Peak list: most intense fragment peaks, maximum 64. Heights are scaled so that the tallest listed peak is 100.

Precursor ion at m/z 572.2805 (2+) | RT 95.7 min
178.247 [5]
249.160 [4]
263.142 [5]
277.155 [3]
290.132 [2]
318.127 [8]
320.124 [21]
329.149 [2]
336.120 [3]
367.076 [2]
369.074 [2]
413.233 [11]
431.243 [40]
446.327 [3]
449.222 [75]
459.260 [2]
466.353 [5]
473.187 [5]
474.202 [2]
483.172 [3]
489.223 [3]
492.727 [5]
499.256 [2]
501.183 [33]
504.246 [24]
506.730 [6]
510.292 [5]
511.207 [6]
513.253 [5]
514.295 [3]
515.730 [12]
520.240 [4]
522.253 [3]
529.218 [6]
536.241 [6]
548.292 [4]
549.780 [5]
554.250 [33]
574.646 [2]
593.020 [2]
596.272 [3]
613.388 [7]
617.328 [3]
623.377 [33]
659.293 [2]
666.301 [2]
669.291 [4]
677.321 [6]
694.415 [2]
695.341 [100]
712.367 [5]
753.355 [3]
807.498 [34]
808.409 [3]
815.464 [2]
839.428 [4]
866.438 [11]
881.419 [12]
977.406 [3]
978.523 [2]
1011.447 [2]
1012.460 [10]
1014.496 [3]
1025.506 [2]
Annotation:
263.142  y2
449.222  y3
548.292  y4
596.272  b5
695.341  b6
808.409  y6
881.419  b7
1012.460  b8
Proposed peptides: {"FTSPYVWML": 0.99}
Molecular formula: C57H78N10O13S
Precursor mass error: -0.5 ppm
Explained intensity: 34%
Cleavages seen: 5 of 8
Protein match: F-box/LRR-repeat protein 5 (FBXL5, Q9UKA1)
Protein positions: 474-482
Order not fixed by the main ion series: F1-S3, P4-Y5

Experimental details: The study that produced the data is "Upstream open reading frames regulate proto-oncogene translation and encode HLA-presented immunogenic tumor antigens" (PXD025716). Origin (species): Homo sapiens. Sample details: material: CD34-enriched hematopoietic progenitor cells from mobilized blood; clinical group: benign (no hematological malignancy); extract: HLA class I peptides (W6/32 immunoaffinity); method: nano-LC-MS/MS, Orbitrap Fusion Lumos, CID, positive. No protease digestion was performed before the peptides were measured. Fragmented by CID.